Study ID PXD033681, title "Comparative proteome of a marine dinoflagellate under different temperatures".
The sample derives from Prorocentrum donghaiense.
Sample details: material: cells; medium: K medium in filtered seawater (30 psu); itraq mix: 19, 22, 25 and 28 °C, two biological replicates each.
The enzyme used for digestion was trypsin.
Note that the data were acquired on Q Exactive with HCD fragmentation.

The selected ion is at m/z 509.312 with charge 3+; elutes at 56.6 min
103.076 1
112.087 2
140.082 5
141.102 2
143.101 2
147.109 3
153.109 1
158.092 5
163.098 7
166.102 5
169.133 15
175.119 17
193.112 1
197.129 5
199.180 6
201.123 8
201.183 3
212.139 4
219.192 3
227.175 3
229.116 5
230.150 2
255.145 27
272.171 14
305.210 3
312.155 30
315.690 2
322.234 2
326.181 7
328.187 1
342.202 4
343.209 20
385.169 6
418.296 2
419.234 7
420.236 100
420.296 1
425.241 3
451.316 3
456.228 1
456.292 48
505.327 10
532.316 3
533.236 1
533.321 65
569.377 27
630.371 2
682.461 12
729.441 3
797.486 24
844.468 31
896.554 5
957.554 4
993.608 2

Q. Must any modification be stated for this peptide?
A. Yes, the peptide has an iTRAQ 8-plex tag on the N-terminus.

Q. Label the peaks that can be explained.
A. 175.119 = y1 +R, 272.171 = y2 +P, 343.209 = y3 +A, 456.292 = y4 +L, 569.377 = y5 +L, 682.461 = y6 +I, 797.486 = y7 +D, 896.554 = y8 +V, 993.608 = y9 +P, 420.236 = b1 +(+304.21)-D, 533.321 = b2 +I, 630.371 = b3 +P, 729.441 = b4 +V, 844.468 = b5 +D, 957.554 = b6 +I, 158.092 = y1-NH3, 255.145 = y2-NH3, 326.181 = y3-NH3, 505.327 = a2, 169.133 = internal PV-CO, 197.129 = internal PV, 199.180 = internal IL-CO, 201.123 = internal DI-CO, 227.175 = internal IL, 229.116 = internal DI, 312.155 = internal PVD, 328.187 = internal VDI, 342.202 = internal DIL, 425.241 = internal IPVD, 112.087 = R-NH3 immonium, 305.210 = cleaved tag

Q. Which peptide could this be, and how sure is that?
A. (+304.21)-DIPVDILLAPR
Match probability: 0.99